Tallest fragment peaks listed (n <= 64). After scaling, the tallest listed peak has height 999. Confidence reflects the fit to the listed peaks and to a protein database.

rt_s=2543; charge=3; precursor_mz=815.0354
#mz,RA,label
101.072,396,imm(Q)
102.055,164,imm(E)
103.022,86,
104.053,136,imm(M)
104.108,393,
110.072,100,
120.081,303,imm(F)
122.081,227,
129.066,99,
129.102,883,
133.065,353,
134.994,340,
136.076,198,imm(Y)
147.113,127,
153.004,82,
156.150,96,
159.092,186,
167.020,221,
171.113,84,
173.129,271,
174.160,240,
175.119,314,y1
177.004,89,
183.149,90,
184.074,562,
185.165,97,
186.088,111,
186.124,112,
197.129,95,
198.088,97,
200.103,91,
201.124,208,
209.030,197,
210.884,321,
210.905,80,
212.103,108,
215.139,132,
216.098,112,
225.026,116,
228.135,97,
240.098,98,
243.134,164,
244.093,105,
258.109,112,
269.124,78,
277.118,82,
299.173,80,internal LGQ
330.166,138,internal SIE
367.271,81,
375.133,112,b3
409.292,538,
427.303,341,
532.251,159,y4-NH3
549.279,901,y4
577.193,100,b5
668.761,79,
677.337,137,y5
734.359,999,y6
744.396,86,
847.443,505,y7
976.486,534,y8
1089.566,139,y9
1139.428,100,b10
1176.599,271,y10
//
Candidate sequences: {"MDQSDSFEQAQSIELGQPNYR": "very strong, 99%"}
Modifications: none
Formula: C102H155N29O39S
Theoretical neutral mass: 2442.0758 Da
Explained intensity: 41%
Bonds covered: 11 of 20
Precursor neutral mass: 2442.084 Da
Order not shown by the fragments: M1-Q3, S4-D5, S6-A10, P18-Y20

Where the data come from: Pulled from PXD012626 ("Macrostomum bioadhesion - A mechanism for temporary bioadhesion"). Species sampled: Macrostomum lignano. Experimental condition: strain: DV1. Digestion enzyme: trypsin. Instrument: Q Exactive, HCD.